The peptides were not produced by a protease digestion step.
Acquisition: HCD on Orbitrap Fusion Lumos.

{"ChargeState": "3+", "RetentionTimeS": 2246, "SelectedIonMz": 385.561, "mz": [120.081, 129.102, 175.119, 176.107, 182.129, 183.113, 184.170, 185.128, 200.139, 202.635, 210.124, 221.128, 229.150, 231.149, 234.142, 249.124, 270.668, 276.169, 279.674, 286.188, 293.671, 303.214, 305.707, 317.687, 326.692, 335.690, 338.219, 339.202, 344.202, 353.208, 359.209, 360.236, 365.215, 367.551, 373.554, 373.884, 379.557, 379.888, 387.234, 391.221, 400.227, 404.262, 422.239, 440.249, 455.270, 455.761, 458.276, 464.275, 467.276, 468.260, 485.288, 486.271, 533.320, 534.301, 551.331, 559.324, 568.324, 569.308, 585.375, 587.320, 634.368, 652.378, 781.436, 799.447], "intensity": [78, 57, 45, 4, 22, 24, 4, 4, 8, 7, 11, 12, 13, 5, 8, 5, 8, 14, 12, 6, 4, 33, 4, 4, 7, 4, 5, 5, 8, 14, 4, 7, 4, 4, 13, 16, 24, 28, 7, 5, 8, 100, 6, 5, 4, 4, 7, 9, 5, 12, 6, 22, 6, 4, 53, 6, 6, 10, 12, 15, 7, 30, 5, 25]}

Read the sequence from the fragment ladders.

The precursor ion at m/z 385.561 carries charge 3+, so its neutral mass is 1153.661 Da.

Series: y; read from: C-terminus; start: water plus a proton (19.018):
y1 175.119: +156.101 = R
y2 303.214: +128.095 = K
y3 404.262: +101.048 = T
y4 551.331: +147.069 = F
y5 652.378: +101.047 = T
y6 799.447: +147.069 = F
Subtracting the last y ion from MH+: 355.22 = residues not identified by this step

So far the sequence reads {355.22}FTFTKR, with masses in place of the unread parts.

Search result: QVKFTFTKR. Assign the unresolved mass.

QVK weighs 355.222, for the gap of 355.22.
Calculated mass 1153.661 Da; observed 1153.661 Da.

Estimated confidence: confident
Assigned peaks: {"175.119": "y1", "303.214": "y2", "404.262": "y3", "202.635": "y3^2", "551.331": "y4", "276.169": "y4^2", "652.378": "y5", "326.692": "y5^2", "799.447": "y6", "400.227": "y6^2", "464.275": "y7^2", "286.188": "y2-NH3", "387.234": "y3-NH3", "533.320": "y4-H2O", "534.301": "y4-NH3", "634.368": "y5-H2O", "317.687": "y5-H2O^2", "781.436": "y6-H2O", "391.221": "y6-H2O^2", "455.270": "y7-H2O^2", "455.761": "y7-NH3^2", "210.124": "b2-H2O", "338.219": "b3-H2O", "339.202": "b3-NH3", "485.288": "b4-H2O", "486.271": "b4-NH3", "587.320": "b5-NH3", "293.671": "b5-H2O^2", "200.139": "a2", "379.557": "prec-H2O^3", "379.888": "prec-NH3^3", "221.128": "FT-CO internal", "249.124": "FT internal", "120.081": "imm(F)"}